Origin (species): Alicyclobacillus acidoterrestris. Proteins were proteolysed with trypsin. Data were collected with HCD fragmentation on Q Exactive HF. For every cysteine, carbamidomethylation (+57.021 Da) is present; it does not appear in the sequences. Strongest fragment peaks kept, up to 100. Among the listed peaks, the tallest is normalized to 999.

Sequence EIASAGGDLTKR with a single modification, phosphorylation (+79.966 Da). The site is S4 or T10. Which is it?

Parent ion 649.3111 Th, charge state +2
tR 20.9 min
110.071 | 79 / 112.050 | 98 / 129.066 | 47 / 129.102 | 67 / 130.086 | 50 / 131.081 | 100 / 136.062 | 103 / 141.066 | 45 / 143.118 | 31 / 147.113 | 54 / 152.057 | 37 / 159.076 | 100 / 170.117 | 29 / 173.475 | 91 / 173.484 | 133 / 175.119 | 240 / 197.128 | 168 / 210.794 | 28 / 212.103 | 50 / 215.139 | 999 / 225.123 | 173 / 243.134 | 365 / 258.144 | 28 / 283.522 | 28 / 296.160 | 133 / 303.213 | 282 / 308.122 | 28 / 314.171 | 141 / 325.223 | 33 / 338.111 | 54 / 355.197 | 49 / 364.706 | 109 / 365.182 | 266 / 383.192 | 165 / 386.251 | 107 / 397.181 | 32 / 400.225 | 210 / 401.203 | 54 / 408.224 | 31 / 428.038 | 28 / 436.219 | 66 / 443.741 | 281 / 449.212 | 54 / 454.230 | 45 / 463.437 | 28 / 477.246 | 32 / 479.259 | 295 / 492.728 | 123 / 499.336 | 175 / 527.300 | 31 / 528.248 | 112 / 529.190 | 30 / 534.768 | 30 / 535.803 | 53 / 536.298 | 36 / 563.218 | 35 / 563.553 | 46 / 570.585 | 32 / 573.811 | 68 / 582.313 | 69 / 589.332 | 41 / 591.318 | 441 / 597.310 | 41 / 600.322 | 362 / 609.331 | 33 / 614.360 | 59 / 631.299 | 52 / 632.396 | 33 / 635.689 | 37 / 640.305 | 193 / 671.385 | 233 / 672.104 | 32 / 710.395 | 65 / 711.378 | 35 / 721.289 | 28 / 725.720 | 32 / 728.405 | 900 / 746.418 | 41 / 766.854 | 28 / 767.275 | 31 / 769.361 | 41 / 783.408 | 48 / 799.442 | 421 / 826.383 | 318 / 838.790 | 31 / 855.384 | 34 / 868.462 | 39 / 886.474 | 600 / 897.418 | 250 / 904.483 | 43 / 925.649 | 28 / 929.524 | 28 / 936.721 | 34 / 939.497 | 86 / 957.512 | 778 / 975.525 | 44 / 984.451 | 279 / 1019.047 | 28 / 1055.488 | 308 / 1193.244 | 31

Modification at T10 explains b4 at 401.203, y8++ at 449.212 and y7 at 826.383; modification at S4 does not. Site assignment: T10 (EIASAGGDLT[Phospho]KR).

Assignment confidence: 99%
Peak annotations: 129.066: internal-AG; 131.081: internal-AS-CO; 141.066: internal-AS-H2O; 159.076: internal-AS; 175.119: y1; 215.139: a2; 225.123: b2-H2O; 243.134: b2; 296.160: b3-H2O; 303.213: y2; 314.171: b3; 364.706: y7-H3PO4++; 383.192: b4-H2O; 386.251: y3-H3PO4; 400.225: y8-H3PO4++; 401.203: b4; 443.741: y9-H3PO4++; 449.212: y8++; 454.230: b5-H2O; 479.259: y10-H3PO4++; 492.728: y9++; 499.336: y4-H3PO4; 528.248: y10++; 535.803: y11-H3PO4++; 597.310: y4; 600.322: parent-H3PO4++; 614.360: y5-H3PO4; 640.305: parent-H2O++; 671.385: y6-H3PO4; 728.405: y7-H3PO4; 769.361: y6; 799.442: y8-H3PO4; 826.383: y7; 886.474: y9-H3PO4; 897.418: y8; 957.512: y10-H3PO4; 984.451: y9; 1055.488: y10